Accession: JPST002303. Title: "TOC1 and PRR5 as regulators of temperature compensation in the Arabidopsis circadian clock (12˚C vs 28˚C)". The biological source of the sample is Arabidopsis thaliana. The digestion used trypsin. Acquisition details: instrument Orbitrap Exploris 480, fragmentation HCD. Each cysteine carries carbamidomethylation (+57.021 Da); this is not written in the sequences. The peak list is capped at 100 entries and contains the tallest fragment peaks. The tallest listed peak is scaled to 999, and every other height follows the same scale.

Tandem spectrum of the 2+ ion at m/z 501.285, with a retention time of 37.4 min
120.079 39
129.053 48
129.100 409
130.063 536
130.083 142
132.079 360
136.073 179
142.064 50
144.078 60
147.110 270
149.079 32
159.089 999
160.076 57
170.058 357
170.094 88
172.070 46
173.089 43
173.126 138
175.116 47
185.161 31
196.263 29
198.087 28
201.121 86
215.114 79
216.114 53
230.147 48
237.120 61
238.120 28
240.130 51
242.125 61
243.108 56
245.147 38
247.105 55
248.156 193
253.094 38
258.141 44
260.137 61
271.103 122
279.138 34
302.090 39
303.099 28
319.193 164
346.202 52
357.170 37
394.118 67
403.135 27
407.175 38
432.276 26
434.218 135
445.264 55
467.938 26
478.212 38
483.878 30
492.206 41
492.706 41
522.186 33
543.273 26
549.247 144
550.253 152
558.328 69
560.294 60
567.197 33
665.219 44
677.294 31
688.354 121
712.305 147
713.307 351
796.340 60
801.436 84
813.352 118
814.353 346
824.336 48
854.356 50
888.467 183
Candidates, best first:
#1 ISLQDVAQK - 90%
Modifications: none
Calculated monoisotopic mass: 1000.5553 Da
Bonds covered: 6 of 8
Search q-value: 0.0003
Precursor neutral mass: 1000.555 Da
Stretches of unproven order: D5-V6, A7-Q8
Assigned peaks: 147.110 = y1, 346.202 = y3, 560.294 = y5, 688.354 = y6, 801.436 = y7, 888.467 = y8, 201.121 = b2, 129.100 = y1-H2O, 130.083 = y1-NH3, 258.141 = y2-NH3, 543.273 = y5-NH3, 173.126 = a2